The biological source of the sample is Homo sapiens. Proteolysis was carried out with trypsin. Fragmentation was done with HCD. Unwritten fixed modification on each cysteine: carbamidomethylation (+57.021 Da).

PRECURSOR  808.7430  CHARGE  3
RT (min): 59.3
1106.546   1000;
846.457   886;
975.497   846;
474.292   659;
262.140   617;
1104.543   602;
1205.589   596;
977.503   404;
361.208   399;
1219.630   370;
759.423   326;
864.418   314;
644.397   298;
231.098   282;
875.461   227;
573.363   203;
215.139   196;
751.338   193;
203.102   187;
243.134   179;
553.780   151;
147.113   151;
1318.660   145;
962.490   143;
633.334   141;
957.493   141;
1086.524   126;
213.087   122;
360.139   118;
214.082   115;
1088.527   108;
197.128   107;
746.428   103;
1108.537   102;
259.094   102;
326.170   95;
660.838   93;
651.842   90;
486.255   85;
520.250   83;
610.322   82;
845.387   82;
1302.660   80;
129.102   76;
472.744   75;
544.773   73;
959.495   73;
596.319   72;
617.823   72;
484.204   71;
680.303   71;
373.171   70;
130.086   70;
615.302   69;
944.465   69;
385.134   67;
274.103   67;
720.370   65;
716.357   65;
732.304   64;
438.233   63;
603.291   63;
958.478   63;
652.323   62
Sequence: GSSPDVHALLEITEESDAVLVDK
Confidence in the match: 99%
Formula: C104H170N26O40
Theoretical neutral mass: 2423.2068 Da
From protein: Caveolae-associated protein 1 (CAVIN1, Q6NZI2)
Location: 364-386
Marked peaks: 1106.546 b11; 846.457 y8; 975.497 y9; 474.292 y4; 262.140 y2; 1104.543 y10; 1205.589 y11; 977.503 b10; 361.208 y3; 1219.630 b12; 759.423 y7; 864.418 b9; 644.397 y6; 231.098 internal-TE; 573.363 y5; 215.139 internal-IT; 751.338 b8; 203.102 internal-TE-CO; 243.134 internal-LE; 553.780 b11++; 147.113 y1; 1318.660 y12; 633.334 internal-PDVHAL; 957.493 y9-H2O; 1086.524 y10-H2O; 213.087 internal-PD; 360.139 internal-TEE; 214.082 b3-H2O; 1088.527 b11-H2O; 197.128 internal-IT-H2O; 259.094 internal-EE; 660.838 b13++; 651.842 b13-H2O++; 520.250 internal-PDVHA; 610.322 b12++; 1302.660 b13-H2O; 129.102 y1-H2O; 544.773 b11-H2O++; 959.495 b10-H2O; 680.303 b7; 373.171 internal-SDAV; 130.086 y1-NH3; 274.103 internal-SDA; 716.357 b14-H2O++; 958.478 y9-NH3